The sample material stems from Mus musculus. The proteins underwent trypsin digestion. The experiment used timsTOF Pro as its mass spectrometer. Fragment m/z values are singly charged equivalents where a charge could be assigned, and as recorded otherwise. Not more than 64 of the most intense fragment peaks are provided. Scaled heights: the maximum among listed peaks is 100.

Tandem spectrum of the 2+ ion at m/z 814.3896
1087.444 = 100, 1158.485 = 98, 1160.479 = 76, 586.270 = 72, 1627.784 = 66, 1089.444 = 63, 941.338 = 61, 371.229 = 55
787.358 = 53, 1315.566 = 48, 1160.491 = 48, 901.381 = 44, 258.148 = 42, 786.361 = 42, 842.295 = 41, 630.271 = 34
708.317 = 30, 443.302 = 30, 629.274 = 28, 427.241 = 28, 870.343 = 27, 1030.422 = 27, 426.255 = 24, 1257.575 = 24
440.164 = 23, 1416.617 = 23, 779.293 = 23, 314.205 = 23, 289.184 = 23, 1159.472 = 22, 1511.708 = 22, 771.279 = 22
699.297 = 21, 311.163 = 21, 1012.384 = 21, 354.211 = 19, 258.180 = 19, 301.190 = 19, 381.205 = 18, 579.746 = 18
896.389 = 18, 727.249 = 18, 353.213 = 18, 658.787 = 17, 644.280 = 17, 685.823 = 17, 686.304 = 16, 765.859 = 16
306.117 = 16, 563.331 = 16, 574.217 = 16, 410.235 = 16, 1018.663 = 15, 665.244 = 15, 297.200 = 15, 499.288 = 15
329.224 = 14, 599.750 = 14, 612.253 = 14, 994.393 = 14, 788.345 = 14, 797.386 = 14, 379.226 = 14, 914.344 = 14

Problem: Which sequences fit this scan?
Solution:
#1 VLTGVAGEDAEC[+57.0215]HAAK: almost certain

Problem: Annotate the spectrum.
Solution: 1087.444 y10+, 1158.485 y11+, 586.270 y5+, 371.229 b4+, 901.381 y8+, 786.361 y7+, 708.317 y14++, 629.274 y12++, 1030.422 y9+, 1257.575 y12+, 314.205 b3+, 289.184 y3+, 1511.708 y15-NH3+, 699.297 y14-H2O++, 579.746 y11++, 353.213 b4-H2O+